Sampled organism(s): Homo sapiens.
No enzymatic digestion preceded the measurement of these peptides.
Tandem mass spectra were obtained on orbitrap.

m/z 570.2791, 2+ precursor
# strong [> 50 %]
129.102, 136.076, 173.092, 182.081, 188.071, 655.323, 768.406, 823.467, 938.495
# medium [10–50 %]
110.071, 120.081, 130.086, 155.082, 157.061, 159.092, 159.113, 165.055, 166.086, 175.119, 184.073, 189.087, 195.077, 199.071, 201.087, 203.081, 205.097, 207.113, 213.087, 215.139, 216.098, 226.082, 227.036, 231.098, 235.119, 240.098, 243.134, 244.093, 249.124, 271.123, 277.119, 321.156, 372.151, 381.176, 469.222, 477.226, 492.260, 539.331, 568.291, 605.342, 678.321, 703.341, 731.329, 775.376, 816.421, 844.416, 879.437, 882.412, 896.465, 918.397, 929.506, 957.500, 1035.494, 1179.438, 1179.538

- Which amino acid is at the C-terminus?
  Tyrosine, symbol Y.

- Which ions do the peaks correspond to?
  182.081: y1 +Y; 469.222: y3 +MR; 568.291: y4 +V; 655.323: y5 +S; 768.406: y6 +L; 896.465: y7 +Q; 244.093: b2 +NE; 372.151: b3 +Q; 321.156: y2-NH3; 879.437: y7-NH3; 226.082: b2-H2O; 216.098: a2; 136.076: imm. Y

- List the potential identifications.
  NEQLSVMRY
Assignment confidence: confident

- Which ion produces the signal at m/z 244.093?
  Ion: b2. m/z: 244.093. Corresponds to the first 2 residues (NE), charge 1+.

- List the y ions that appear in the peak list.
  y1, y3, y4, y5, y6 and y7.

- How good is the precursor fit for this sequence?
  Compared with the calculated m/z (570.2793), the error amounts to -0.4 ppm.